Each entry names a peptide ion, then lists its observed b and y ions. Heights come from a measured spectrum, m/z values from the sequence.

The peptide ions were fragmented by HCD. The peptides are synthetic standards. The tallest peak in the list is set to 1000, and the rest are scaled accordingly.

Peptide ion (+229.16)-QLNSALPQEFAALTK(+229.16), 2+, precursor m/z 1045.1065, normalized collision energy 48
358.229 | 1000 [b1+]; 376.276 | 220 [y1+]; 471.313 | 280 [b2+]; 477.323 | 170 [y2+];
585.356 | 410 [b3+]; 590.407 | 70 [y3+]; 661.445 | 50 [y4+]; 672.388 | 380 [b4+];
732.482 | 30 [y5+]; 743.425 | 230 [b5+]; 856.509 | 80 [b6+]

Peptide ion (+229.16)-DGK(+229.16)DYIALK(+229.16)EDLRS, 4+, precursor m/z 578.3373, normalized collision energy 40
106.050 | 31 [y1+]; 262.151 | 31 [y2+]; 345.197 | 123 [b1+]; 375.235 | 1000 [y3+];
380.242 | 31 [b3++]; 437.755 | 461 [b4++]; 490.262 | 31 [y4+]; 519.287 | 154 [b5++];
545.327 | 31 [y7++]; 564.682 | 31 [b9+++]; 575.829 | 108 [b6++]; 580.845 | 15 [y8++];
607.696 | 31 [b10+++]; 611.348 | 77 [b7++]; 637.388 | 15 [y9++]; 646.038 | 246 [b11+++];
667.890 | 31 [b8++]; 683.733 | 31 [b12+++]; 718.919 | 46 [y10++]

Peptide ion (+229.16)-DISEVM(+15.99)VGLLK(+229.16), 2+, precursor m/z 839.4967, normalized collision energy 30
345.197 | 790 [b1+]; 376.276 | 1000 [y1+]; 458.281 | 510 [b2+]; 489.360 | 480 [y2+];
545.313 | 280 [b3+]; 602.444 | 150 [y3+]; 659.465 | 690 [y4+]; 674.356 | 660 [b4+];
758.534 | 310 [y5+]; 773.424 | 640 [b5+]; 905.569 | 130 [y6+]; 920.460 | 180 [b6+];
1004.638 | 90 [y7+]; 1019.528 | 120 [b7+]; 1076.550 | 70 [b8+]; 1133.680 | 30 [y8+];
1189.634 | 100 [b9+]; 1220.712 | 80 [y9+]; 1302.718 | 70 [b10+]; 1333.796 | 20 [y10+]

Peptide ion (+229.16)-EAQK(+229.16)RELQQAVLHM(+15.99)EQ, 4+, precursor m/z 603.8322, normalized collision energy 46
147.076 | 250 [y1+]; 276.119 | 10 [y2+]; 357.894 | 30 [b5+++]; 359.213 | 100 [b1+];
400.908 | 40 [b6+++]; 423.154 | 20 [y3+]; 430.250 | 50 [b2+]; 438.603 | 30 [b7+++];
458.287 | 60 [b4++]; 481.289 | 220 [b8+++]; 523.975 | 970 [b9+++]; 536.337 | 20 [b5++];
547.654 | 1000 [b10+++]; 558.308 | 30 [b3+]; 560.213 | 10 [y4+]; 580.677 | 500 [b11+++];
600.859 | 60 [b6++]; 618.372 | 90 [b12+++]; 657.401 | 50 [b7++]; 721.430 | 190 [b8++];
785.459 | 520 [b9++]; 820.978 | 550 [b10++]; 870.512 | 150 [b11++]; 927.054 | 20 [b12++]

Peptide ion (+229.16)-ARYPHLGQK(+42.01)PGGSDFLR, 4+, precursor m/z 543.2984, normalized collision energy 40
175.119 | 400 [y1+]; 288.203 | 80 [y2+]; 424.717 | 210 [y8++]; 427.745 | 460 [b5++];
435.271 | 450 [y3+]; 484.287 | 170 [b6++]; 512.798 | 510 [b7++]; 550.298 | 130 [y4+];
576.827 | 940 [b8++]; 637.330 | 110 [y5+]; 661.880 | 140 [b9++]; 694.352 | 270 [y6+];
751.373 | 630 [y7+]; 848.426 | 1000 [y8+]; 854.483 | 90 [b5+]

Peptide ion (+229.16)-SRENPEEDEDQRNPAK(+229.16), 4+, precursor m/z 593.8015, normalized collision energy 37
237.155 | 10 [b2++]; 272.686 | 30 [y3++]; 301.677 | 20 [b3++]; 358.698 | 60 [b4++];
376.276 | 60 [y1+]; 407.758 | 10 [y5++]; 447.313 | 40 [y2+]; 471.788 | 1000 [y6++];
529.301 | 40 [y7++]; 536.267 | 60 [b7++]; 544.366 | 170 [y3+]; 552.939 | 20 [y12+++];
572.266 | 70 [b12+++]; 602.346 | 10 [b3+]; 610.280 | 50 [b13+++]; 651.336 | 60 [y9++];
658.302 | 70 [b9++]; 658.409 | 60 [y4+]; 666.310 | 10 [b15+++]; 715.815 | 820 [b10++];
779.845 | 30 [b11++]; 780.379 | 50 [y11++]; 828.905 | 60 [y12++]; 885.926 | 10 [y13++]

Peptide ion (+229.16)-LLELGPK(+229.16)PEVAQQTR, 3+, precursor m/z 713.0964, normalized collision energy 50
175.119 | 380 [y1+]; 276.167 | 100 [y2+]; 343.254 | 1000 [b1+]; 404.225 | 70 [y3+];
456.338 | 540 [b2+]; 532.284 | 50 [y4+]; 585.381 | 740 [b3+]; 603.321 | 90 [y5+];
605.402 | 70 [b7++]; 698.465 | 130 [b4+]; 702.389 | 130 [y6+]; 718.450 | 40 [b9++];
755.486 | 150 [b5+]; 831.432 | 30 [y7+]; 852.539 | 20 [b6+]; 867.532 | 20 [b12++];
928.485 | 160 [y8+]

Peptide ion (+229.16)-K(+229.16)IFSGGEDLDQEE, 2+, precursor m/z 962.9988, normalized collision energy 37
148.060 | 110 [y1+]; 277.103 | 30 [y2+]; 405.162 | 10 [y3+]; 524.831 | 60 [b6++];
587.428 | 270 [b1+]; 589.353 | 150 [b7++]; 646.866 | 1000 [b8++]; 700.512 | 100 [b2+];
703.408 | 90 [b9++]; 760.922 | 520 [b10++]; 824.951 | 60 [b11++]; 847.581 | 70 [b3+];
889.472 | 20 [b12++]; 934.613 | 30 [b4+]; 991.634 | 20 [b5+]; 1048.656 | 30 [b6+];
1177.698 | 30 [b7+]; 1292.725 | 120 [b8+]; 1405.809 | 10 [b9+]; 1520.836 | 40 [b10+]